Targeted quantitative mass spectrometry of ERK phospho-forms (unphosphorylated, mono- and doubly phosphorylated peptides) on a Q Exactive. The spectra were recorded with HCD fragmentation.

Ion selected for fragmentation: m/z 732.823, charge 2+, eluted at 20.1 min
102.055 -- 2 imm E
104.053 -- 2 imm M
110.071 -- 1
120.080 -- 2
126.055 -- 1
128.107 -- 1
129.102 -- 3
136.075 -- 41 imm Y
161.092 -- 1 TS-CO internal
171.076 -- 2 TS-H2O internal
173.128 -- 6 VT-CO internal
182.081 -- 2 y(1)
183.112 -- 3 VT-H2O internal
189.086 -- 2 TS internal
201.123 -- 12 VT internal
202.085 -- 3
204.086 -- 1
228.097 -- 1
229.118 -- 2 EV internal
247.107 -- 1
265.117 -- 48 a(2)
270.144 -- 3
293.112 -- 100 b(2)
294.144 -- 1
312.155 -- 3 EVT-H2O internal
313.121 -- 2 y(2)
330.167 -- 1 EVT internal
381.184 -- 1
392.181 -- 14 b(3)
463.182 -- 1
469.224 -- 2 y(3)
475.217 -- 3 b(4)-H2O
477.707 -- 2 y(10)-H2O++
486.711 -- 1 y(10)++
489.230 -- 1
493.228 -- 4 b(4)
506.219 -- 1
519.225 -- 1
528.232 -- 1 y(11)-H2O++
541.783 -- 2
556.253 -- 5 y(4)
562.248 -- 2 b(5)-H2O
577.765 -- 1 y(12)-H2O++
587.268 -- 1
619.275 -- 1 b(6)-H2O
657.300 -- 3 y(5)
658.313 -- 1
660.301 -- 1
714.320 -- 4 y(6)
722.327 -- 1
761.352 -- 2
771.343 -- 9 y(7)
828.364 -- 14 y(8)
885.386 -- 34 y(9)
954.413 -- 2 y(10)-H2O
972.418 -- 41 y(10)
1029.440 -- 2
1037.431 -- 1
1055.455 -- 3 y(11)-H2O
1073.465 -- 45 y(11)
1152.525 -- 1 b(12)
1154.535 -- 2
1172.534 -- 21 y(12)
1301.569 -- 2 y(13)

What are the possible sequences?
YEVTSGGGGTSRMY
Confidence in the match: firm
Competing matches: n/a

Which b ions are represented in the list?
b2, b3, b4 and b12.

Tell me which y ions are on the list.
y1, y2, y3, y4, y5, y6, y7, y8, y9, y10, y11, y12 and y13.

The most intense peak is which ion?
The ion observed at m/z 293.112 is b(2). It represents the first 2 residues (YE), charge 1+.

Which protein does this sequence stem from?
Desmoplakin (DSP, P15924), residues 28 to 41.